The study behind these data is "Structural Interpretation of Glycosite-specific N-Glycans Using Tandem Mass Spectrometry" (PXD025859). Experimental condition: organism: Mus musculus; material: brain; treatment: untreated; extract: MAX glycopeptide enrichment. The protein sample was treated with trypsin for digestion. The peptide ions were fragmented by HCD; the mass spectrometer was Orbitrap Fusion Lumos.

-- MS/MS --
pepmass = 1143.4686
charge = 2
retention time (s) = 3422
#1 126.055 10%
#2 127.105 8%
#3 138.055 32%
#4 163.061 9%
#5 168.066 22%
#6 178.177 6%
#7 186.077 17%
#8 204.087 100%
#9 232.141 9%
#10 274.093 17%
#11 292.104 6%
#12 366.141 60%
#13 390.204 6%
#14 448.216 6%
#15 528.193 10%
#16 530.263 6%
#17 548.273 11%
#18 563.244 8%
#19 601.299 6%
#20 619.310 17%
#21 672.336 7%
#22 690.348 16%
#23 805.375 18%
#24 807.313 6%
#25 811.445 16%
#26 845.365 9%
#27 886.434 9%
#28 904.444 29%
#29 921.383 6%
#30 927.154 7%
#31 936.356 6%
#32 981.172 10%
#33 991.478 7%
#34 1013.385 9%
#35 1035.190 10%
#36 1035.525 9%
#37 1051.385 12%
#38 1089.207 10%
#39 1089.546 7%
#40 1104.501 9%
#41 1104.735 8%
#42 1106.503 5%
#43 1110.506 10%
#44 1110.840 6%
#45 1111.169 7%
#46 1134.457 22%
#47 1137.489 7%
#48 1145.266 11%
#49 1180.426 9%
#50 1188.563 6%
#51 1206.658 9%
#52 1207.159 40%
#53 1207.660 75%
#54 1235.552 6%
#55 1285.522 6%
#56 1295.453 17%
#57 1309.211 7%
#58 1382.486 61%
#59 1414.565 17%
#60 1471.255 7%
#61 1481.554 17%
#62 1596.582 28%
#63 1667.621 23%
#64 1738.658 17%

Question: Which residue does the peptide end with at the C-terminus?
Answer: R, that is, arginine.

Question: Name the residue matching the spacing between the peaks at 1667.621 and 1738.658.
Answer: The gap comes to 71.037. The residue that fits is alanine (A), residue mass 71.037.

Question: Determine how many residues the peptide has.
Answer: Residues: 21.

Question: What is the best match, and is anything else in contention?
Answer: FLESAAADVSDEDEDEDTDGR
How sure: 99%

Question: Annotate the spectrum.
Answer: 1382.486 -> y12+, 904.444 -> b9+, 1596.582 -> y14+, 1667.621 -> y15+, 1134.457 -> prec-H2O++, 805.375 -> b8+, 1481.554 -> y13+, 1738.658 -> y16+, 619.310 -> b6+, 1295.453 -> y11+, 690.348 -> b7+, 1051.385 -> y9+, 548.273 -> b5+, 1013.385 -> y19++, 886.434 -> b9-H2O+, 1180.426 -> y10+, 232.141 -> y2+, 563.244 -> y5+, 991.478 -> b10+, 672.336 -> b7-H2O+, 390.204 -> b3+, 807.313 -> y7+, 448.216 -> y4+, 530.263 -> b5-H2O+, 936.356 -> y8+, 1235.552 -> b12+, 601.299 -> b6-H2O+, 1106.503 -> b11+

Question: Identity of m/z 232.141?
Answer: The m/z 232.141 peak is y2+, meaning the last 2 residues (GR), charge 1+.

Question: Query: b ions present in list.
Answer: b3, b5, b6, b7, b8, b9, b10, b11 and b12.